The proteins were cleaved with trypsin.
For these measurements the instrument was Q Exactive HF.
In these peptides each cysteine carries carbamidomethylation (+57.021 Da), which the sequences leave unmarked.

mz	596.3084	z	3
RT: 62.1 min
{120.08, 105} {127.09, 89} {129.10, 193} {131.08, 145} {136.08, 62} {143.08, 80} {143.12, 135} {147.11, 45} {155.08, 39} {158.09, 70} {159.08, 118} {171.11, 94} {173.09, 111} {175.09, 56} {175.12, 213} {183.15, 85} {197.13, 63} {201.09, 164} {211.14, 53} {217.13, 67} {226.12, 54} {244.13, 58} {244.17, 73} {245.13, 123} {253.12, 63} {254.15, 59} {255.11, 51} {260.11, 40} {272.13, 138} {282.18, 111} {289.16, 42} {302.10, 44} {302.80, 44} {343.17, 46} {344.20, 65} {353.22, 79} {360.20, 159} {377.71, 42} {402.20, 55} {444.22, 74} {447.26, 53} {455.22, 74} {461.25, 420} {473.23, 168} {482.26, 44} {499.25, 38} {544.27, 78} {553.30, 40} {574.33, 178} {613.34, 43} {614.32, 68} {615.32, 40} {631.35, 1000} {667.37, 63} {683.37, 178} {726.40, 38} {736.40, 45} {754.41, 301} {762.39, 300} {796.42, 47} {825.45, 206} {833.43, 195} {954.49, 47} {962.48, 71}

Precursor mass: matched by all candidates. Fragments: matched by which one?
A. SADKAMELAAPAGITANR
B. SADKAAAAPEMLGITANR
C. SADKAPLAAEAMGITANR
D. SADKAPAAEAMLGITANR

C (SADKAPLAAEAMGITANR). Compare the matched b and y ions: 9 for A, 11 for B, 17 for C and 9 for D.

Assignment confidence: 99%
Identified fragments: 631.35 [y6] | 461.25 [y4] | 754.41 [b8] | 762.39 [y7] | 175.12 [y1] | 825.45 [b9] | 833.43 [y8] | 683.37 [b7] | 574.33 [y5] | 473.23 [b5] | 201.09 [int AE] | 360.20 [y3] | 131.08 [a2] | 143.12 [int GI-CO] | 159.08 [b2] | 173.09 [int TA] | 282.18 [int APL] | 171.11 [int GI] | 183.15 [int PL-CO] | 143.08 [int AA] | 353.22 [int APLA] | 455.22 [b5-H2O] | 444.22 [y4-NH3] | 962.48 [y9] | 158.09 [y1-NH3] | 614.32 [y6-NH3] | 244.13 [int DK] | 402.20 [b4] | 211.14 [int PL] | 954.49 [b10] | 736.40 [b8-H2O] | 482.26 [int PLAAE] | 613.34 [y6-H2O] | 289.16 [y2] | 377.71 [b8++] | 553.30 [int PLAAEA] | 260.11 [int AMG] | 155.08 [int TA-H2O]